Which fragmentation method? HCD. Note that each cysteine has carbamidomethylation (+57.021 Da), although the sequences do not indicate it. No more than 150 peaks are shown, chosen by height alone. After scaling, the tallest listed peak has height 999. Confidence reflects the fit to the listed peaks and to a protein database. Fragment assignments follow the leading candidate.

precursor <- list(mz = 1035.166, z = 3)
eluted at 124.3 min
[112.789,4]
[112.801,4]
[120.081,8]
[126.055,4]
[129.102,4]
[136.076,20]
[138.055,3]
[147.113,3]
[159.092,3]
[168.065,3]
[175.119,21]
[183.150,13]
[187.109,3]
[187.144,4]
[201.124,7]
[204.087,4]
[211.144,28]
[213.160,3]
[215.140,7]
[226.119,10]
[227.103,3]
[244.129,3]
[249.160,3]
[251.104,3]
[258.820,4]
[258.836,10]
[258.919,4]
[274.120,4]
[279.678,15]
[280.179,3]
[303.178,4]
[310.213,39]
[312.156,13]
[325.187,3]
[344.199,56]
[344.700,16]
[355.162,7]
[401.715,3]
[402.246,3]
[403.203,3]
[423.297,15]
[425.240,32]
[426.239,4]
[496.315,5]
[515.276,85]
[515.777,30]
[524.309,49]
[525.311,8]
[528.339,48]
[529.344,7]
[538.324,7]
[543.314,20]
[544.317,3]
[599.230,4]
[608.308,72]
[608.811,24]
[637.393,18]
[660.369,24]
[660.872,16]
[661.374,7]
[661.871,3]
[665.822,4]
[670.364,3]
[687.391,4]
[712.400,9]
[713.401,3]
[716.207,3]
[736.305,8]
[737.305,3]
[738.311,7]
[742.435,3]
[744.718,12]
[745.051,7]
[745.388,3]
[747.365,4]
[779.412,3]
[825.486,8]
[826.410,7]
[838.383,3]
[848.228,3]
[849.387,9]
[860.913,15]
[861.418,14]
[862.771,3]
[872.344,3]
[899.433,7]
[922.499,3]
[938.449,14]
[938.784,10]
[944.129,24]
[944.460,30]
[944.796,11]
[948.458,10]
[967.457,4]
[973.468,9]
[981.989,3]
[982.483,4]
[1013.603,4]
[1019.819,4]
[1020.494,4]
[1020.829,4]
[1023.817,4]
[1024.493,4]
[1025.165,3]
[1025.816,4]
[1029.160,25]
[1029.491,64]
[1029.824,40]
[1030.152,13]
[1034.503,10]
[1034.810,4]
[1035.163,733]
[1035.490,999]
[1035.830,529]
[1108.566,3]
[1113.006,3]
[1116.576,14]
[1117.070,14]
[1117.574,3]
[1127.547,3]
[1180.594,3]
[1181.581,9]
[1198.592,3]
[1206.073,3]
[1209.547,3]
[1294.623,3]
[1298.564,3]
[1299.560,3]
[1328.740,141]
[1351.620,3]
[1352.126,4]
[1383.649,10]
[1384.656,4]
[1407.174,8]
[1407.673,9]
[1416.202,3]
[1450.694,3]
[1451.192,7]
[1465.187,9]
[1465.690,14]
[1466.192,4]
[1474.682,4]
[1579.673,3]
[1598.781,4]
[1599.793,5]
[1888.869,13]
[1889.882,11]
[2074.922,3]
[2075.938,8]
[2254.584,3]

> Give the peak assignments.
175.12	y1 +R
303.18	y2 +Q
402.25	y3 +V
279.68	y4++ +R
687.39	y5 +E
344.20	y5++
401.72	y6++ +D
515.28	y8++ +LN
608.31	y10++ +AD
665.82	y11++ +D
860.91	y15++
981.99	y17++ +IE
1116.58	y19++ +RI
944.13	y24+++
274.12	b2 +WS
872.34	b7
1383.65	b11
1888.87	b16
2074.92	b18 +AD
1351.62	b23++
1465.19	b25++ +VQ
670.36	y5-NH3
899.43	y7-NH3
1127.55	y9-NH3
1198.59	y10-NH3
973.47	y17-NH3++
1294.62	y22-NH3++
1407.17	y24-NH3++
1450.69	y25-NH3++
1029.16	precursor-H2O+++
1029.49	precursor-NH3+++
1035.16	precursor+++
355.16	int. PQE
599.23	int. PQEED
136.08	Imm-Y
159.09	Imm-W
280.18	y4++ isotope
344.70	y5++ isotope
515.78	y8++ isotope
608.81	y10++ isotope
861.42	y15++ isotope
944.46	y24+++ isotope
944.80	y24+++ 2nd isotope
982.48	y17++ isotope
1029.82	precursor-NH3+++ isotope
1030.15	precursor-NH3+++ 2nd isotope
1035.49	precursor+++ isotope
1035.83	precursor+++ 2nd isotope
1117.07	y19++ isotope
1117.57	y19++ 2nd isotope
1352.13	b23++ isotope
1384.66	b11 isotope
1407.67	y24-NH3++ isotope
1451.19	y25-NH3++ isotope
1465.69	b25++ isotope
1466.19	b25++ 2nd isotope
1889.88	b16 isotope
2075.94	b18 isotope

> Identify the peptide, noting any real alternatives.
WSPQEEDRIIEGGIYDADLNDERVQR
Reliability: 0.99